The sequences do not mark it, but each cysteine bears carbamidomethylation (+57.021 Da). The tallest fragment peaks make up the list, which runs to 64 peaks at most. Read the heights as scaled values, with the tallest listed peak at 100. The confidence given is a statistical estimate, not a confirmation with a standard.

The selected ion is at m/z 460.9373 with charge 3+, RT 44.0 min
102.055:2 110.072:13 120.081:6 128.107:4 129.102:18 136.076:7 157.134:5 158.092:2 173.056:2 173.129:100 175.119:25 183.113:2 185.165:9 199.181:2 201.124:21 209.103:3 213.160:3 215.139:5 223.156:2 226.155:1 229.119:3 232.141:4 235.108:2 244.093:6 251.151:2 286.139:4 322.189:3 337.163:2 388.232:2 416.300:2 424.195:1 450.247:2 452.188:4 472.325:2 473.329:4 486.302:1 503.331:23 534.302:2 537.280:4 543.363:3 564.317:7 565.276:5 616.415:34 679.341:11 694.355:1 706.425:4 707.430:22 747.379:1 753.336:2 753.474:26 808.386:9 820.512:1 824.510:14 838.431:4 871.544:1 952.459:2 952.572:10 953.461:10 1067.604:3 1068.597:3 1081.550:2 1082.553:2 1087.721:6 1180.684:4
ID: SLLDGAAHLSLKR
Confidence: 0.99
Close rivals: none found
Modifications: none | Monoisotopic mass: 1379.7885 Da | Bond coverage: 9 of 12 | Source protein: RRM domain-containing protein (A0A5K4F3L3) | Observed mass: 1379.790 Da | Residues the ladder does not order: S1-L2, G5-A6, L11-K12
Interpreted peaks: 110.07: imm(H), 158.09: y1-NH3, 173.06: int(DG), 173.13: a2, 175.12: y1, 183.11: b2-H2O, 201.12: b2, 209.10: int(AH), 223.16: int(HL-CO), 229.12: int(LD), 244.09: int(DGA), 251.15: int(HL), 286.14: int(LDG), 322.19: int(AHL), 337.16: int(GAAH), 416.30: y3, 486.30: y4-NH3, 503.33: y4, 534.30: y10++, 616.42: y5, 747.38: b8-H2O, 753.47: y6, 824.51: y7, 952.57: y9, 1067.60: y10, 1180.68: y11

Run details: This one is from Schistosoma mansoni. Sample details: material: esophageal fragment; time: adult, 45 days after mouse infection. Enzyme used for proteolysis: trypsin.